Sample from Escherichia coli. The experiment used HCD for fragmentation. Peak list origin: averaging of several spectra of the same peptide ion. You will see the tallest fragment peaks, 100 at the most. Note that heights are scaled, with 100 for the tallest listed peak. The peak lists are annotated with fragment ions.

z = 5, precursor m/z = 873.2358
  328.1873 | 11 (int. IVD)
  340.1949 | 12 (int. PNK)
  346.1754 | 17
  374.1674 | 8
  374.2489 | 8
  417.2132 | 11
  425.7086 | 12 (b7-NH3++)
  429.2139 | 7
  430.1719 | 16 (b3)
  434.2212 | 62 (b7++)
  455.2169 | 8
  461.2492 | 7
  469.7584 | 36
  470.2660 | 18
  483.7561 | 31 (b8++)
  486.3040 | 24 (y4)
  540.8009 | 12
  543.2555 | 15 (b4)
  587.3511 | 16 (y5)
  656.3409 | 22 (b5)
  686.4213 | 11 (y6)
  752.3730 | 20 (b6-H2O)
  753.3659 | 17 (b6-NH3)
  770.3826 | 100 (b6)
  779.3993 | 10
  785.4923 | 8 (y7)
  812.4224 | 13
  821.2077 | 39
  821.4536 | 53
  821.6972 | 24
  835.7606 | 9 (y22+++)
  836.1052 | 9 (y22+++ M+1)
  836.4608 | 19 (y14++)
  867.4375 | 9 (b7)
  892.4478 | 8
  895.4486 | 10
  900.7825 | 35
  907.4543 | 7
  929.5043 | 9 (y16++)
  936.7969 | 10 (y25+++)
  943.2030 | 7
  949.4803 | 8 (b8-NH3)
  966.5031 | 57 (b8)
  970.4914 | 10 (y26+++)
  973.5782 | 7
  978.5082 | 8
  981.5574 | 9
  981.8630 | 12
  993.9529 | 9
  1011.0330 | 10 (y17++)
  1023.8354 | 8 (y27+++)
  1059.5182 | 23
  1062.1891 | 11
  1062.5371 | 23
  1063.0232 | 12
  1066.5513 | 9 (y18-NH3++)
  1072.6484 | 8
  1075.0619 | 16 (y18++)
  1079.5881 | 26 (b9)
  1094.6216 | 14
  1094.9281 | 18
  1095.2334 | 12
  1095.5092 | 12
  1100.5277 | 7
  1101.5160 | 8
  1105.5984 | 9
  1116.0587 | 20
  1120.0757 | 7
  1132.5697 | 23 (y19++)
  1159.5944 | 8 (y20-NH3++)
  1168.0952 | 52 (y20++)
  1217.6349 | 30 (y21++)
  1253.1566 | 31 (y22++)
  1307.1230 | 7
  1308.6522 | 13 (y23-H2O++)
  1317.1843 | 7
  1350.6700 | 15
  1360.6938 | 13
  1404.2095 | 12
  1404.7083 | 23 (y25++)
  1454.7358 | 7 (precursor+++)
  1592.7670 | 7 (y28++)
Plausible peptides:
1. EYHLLNPVIVDC[+57.0215]TSSQ[+0.9840]AVADQYADFLREGFHVVTPNKK [0.95]
Elemental formula: C195H297N51O61S; Monoisotopic mass: 4361.1427 Da; Bonds covered: 23 of 37; Source protein: Bifunctional aspartokinase/homoserine dehydrogenase 1 (thrA, P00561); Species: Escherichia coli; Residues whose order the peaks leave open: E1-H3, S14-Q16, A23-D24, F25-H31, P35-K38